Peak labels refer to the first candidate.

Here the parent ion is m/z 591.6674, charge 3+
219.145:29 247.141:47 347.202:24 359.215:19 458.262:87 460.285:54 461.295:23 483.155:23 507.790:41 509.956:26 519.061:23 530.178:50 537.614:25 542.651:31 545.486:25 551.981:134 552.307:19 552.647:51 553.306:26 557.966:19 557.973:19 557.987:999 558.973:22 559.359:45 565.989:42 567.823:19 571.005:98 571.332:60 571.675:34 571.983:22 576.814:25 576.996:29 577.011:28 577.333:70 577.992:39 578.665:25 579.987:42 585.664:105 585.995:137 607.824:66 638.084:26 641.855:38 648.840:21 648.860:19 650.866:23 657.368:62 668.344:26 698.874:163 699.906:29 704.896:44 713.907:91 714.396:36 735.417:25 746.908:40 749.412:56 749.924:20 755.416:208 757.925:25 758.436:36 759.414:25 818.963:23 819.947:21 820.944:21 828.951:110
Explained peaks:
347.202  y3 +ART
460.285  y4 +L
559.359  y5 +V
507.790  y9++
247.141  b2 +VF
759.414  b6
458.262  b7++ +R
607.824  b10++ +ANN
657.368  b11++ +V
713.907  b12++ +L
749.412  b13++ +A
641.855  y11-NH3++
698.874  y12-NH3++
755.416  y13-NH3++
828.951  y14-NH3++
648.840  b11-NH3++
704.896  b12-H2O++
818.963  b14-NH3++
219.145  a2
585.664  p-H2O+++
585.995  p-NH3+++
Peptide call: VFINRERANNVLART 99%
Mods: none
Molecular formula: C76H129N27O22
Calculated mass: 1771.9805 Da
Error: -0.1 ppm
Bond coverage: 7 of 14
Protein match: Coagulation factor X (F10, O88947)
Taxon: Mus musculus
Observed mass: 1771.980 Da

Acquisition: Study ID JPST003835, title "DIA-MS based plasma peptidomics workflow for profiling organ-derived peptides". The sample analysed here came from Mus musculus. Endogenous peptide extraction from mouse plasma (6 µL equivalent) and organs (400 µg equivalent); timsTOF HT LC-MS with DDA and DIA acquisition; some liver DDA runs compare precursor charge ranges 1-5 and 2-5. Sample details: material: plasma; extract: endogenous peptide extract. Protease: none. Instrument for these spectra: timsTOF HT.